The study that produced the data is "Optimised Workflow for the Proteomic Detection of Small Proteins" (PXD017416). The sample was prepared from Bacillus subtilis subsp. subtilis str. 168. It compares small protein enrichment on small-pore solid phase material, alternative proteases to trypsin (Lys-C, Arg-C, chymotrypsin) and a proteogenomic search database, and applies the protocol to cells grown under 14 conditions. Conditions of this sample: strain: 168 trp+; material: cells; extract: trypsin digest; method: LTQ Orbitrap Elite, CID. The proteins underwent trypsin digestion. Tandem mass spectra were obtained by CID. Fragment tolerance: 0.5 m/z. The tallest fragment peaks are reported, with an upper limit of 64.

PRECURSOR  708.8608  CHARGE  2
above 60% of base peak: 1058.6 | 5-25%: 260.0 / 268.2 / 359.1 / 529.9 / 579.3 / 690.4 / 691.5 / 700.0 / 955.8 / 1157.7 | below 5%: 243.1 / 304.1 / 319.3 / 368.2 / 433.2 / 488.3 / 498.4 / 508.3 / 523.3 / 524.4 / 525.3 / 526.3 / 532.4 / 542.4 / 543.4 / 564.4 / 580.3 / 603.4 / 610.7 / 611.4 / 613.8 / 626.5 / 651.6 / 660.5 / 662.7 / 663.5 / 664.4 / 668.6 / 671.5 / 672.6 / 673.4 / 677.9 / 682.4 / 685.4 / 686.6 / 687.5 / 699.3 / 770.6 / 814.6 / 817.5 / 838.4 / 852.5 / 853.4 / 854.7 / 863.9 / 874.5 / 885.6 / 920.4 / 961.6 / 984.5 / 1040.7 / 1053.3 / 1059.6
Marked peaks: 433.2 = y3, 532.4 = y4, 874.5 = y8, 961.6 = y9, 1058.6 = y10, 529.9 = y10++, 1157.7 = y11, 579.3 = y11++, 260.0 = b2, 359.1 = b3, 543.4 = b5, 984.5 = b10, 686.6 = y6-H2O, 243.1 = b2-NH3, 526.3 = b5-NH3, 685.4 = a7, 700.0 = prec-H2O++, 687.5 = y6-H2O iso1, 1059.6 = y10 iso1
Call: VC[+57.0215]VPSGITAVEER
Estimated probability: 99%
Other possibilities: n/a
Explained intensity: 66%
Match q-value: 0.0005
Protein's organism: Bacillus subtilis
Neutral mass: 1415.707 Da
Specificity: one end was not made by the enzyme
Stretches of unproven order: V1-C2, G6-A9, E11-R13